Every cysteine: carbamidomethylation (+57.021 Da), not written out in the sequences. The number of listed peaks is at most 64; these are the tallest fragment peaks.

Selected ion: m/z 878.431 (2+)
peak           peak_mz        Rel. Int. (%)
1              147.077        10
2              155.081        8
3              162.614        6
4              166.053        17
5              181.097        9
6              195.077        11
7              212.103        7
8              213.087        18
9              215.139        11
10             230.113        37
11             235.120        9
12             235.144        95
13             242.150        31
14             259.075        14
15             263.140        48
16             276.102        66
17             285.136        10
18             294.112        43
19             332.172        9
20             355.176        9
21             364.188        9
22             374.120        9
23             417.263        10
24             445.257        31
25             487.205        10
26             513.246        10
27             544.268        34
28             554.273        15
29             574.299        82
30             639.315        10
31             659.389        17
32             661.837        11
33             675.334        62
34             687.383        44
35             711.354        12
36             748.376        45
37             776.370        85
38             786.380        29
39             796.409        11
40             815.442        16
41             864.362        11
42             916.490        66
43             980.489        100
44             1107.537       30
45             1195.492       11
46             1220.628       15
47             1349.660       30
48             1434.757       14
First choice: YVTQFHPPHIEIQM[+15.9949]
Confidence in the match: very strong, 99%
Chemical formula: C81H118N20O22S
Calculated monoisotopic mass: 1754.8450 Da
Explained intensity: 79%
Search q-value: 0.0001
Measured neutral mass: 1754.847 Da
Peak labels: {"y1+": 166.053, "y2-CH4SO+": 230.113, "internal HP": 235.120, "a2+": 235.144, "internal IQ": 242.150, "b2+": 263.140, "y2-H2O+": 276.102, "internal FH": 285.136, "y2+": 294.112, "internal HPP": 332.172, "b3+": 364.188, "internal PPHI": 445.257, "b9++": 554.273, "internal PPHIE": 574.299, "b5+": 639.315, "b11++": 675.334, "internal PPHIEI": 687.383, "a6+": 748.376, "b6+": 776.370, "y6+": 786.380, "y8-CH4SO+": 916.490, "y8+": 980.489, "b9+": 1107.537, "b10+": 1220.628, "b11+": 1349.660}

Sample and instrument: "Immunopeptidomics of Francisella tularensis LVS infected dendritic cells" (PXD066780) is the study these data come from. No protease was added before measurement. Instrument | Q Exactive.